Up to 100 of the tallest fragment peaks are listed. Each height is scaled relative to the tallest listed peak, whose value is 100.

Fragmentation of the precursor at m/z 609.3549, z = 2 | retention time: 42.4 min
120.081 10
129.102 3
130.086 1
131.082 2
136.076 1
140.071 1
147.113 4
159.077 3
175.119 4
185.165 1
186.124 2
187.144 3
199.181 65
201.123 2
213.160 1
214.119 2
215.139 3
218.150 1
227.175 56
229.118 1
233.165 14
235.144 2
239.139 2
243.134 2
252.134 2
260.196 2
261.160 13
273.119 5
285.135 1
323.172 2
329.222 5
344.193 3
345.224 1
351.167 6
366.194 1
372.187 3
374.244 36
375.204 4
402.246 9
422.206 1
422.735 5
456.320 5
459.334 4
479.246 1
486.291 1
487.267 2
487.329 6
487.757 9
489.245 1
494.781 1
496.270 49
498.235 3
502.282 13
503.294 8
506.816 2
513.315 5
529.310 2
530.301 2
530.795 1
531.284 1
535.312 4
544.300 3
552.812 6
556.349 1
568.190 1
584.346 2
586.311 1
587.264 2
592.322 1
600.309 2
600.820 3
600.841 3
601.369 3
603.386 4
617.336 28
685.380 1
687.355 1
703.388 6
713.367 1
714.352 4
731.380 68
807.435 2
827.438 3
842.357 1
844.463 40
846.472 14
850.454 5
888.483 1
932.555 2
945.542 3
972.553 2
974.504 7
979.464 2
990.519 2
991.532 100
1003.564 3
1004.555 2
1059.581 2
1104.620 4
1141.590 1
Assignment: IIFLNNTGGLR (high)
PTMs: none
Chemical formula: C55H92N16O15
Precursor error: +2.0 ppm
Share of listed intensity explained: 78%
Residues whose order the peaks leave open: G9-L10
Annotation: 991.532 y9 | 731.380 y7 | 199.181 a2 | 227.175 b2 | 496.270 y9++ | 844.463 y8 | 374.244 b3 | 617.336 y6 | 233.165 internal IF-CO | 261.160 internal IF | 120.081 F immonium | 487.757 y9-NH3++ | 402.246 y4 | 503.294 y5 | 974.504 y9-NH3 | 552.812 y10++ | 487.329 b4 | 422.735 y8++ | 273.119 internal NTG | 459.334 a4 | 175.119 y1 | 1104.620 y10 | 714.352 y7-NH3 | 375.204 internal FLN | 600.841 precursor-NH3++ | 601.369 b5 | 827.438 y8-NH3 | 159.077 internal TG | 544.300 y10-NH3++ | 600.309 y6-NH3 | 487.267 y9-H2O++ | 131.082 internal TG-CO | 584.346 b5-NH3 | 489.245 internal FLNN | 345.224 y3 | 366.194 y7++ | 713.367 y7-H2O

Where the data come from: The sample: run type: standard. Peptide fragmentation: HCD. Sample: chemically synthesised peptides.